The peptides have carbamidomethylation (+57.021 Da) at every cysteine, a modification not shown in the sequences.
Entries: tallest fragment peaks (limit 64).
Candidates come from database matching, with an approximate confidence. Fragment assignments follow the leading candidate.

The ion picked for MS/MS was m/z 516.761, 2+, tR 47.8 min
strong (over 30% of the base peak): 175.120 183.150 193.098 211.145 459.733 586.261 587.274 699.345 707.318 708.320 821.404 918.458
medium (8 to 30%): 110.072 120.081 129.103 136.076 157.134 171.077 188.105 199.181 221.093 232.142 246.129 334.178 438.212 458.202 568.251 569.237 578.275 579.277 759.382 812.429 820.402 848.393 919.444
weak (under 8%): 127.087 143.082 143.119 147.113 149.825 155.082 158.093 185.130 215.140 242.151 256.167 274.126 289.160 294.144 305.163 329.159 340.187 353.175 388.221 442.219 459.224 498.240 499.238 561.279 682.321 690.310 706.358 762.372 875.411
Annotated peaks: y1 at 175.120, y8 at 848.393, immonium F at 120.081, a2 at 157.134, b2 at 185.130, b3 at 242.151, y1-NH3 at 158.093, y5++ at 294.144
Proposed peptide: IAGGFPEAN[+0.9840]R (65%); GRGRCVDGR (10%)
Different peptides fit this precursor.
Measured neutral mass: 1031.507 Da

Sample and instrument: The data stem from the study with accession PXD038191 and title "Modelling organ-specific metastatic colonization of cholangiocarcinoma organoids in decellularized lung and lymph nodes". Organism: Homo sapiens. Sample details: material: decellularized lung tissue. Digested with trypsin. The measurements used Orbitrap Fusion Lumos as the mass spectrometer and HCD for fragmentation.